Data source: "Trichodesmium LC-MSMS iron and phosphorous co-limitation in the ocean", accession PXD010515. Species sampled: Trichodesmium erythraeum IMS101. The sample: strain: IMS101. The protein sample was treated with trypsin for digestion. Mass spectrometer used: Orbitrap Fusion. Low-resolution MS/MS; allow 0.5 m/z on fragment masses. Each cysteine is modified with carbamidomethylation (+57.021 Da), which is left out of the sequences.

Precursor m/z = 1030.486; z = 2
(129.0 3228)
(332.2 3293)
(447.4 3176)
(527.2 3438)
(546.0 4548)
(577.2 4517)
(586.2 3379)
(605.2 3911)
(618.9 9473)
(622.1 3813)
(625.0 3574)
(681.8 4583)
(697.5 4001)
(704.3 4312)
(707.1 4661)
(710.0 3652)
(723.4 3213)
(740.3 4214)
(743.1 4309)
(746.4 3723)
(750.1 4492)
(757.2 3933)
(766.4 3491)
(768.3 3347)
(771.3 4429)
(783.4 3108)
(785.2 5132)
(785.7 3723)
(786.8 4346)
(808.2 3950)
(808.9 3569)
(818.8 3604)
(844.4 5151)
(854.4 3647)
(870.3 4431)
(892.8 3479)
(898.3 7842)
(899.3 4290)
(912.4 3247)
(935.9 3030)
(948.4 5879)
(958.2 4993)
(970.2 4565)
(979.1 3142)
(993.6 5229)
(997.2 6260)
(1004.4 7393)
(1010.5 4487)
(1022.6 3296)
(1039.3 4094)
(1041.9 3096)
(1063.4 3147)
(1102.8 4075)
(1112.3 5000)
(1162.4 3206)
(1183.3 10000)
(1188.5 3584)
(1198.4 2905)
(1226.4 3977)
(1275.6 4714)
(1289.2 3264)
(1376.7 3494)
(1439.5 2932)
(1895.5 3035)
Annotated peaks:
129.0: y1-H2O
332.2: y3
605.2: y6
704.3: y7
757.2: a7
785.2: b7
870.3: a8
898.3: b8
899.3: b8+i
948.4: y9
1063.4: y10
1112.3: b10
1162.4: y11
1275.6: y12
Ranked matches:
- DTETSNHLVDMIVDSAGQK (confidence 99%)
Explained intensity: 23%
Backbone bonds with an ion: 7 of 18
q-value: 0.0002
Protein's organism: Trichodesmium erythraeum
Measured neutral mass: 2058.957 Da